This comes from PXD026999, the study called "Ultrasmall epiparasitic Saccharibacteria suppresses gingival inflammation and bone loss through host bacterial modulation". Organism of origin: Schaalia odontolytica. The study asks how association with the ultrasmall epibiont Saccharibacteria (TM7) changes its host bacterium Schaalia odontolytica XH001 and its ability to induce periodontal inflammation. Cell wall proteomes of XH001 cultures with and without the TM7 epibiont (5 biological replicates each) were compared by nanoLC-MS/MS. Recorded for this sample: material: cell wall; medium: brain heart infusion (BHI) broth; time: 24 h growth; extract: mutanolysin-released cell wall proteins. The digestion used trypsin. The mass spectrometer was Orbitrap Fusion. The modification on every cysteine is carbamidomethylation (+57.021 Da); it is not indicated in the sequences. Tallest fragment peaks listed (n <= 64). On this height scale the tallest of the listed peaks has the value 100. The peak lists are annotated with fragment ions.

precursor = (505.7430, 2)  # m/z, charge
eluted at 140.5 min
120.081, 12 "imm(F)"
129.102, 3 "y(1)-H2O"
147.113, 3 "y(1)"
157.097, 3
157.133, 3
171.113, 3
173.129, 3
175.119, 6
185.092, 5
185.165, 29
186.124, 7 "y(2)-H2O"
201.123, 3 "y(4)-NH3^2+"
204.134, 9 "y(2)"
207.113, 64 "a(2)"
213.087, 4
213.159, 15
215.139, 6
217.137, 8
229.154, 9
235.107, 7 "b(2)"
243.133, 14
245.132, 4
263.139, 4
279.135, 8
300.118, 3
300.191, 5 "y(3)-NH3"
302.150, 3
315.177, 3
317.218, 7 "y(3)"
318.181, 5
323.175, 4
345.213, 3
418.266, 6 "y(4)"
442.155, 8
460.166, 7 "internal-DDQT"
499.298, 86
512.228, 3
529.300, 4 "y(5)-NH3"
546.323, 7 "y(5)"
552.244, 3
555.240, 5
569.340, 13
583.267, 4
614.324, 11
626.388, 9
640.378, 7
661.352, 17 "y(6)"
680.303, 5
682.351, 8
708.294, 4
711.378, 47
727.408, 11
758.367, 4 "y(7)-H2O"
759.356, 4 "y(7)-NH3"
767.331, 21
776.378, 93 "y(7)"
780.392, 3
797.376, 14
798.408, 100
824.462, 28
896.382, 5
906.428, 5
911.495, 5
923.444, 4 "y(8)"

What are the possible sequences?
SFDDQTLGK
Match probability: 99%

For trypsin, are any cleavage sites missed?
There are none.

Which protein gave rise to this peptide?
ABC transporter substrate-binding protein PnrA-like domain-containing protein (APY09_00685, A0A0V8RY12), residues 222 to 230; the same sequence is also encoded elsewhere (other genes: 3).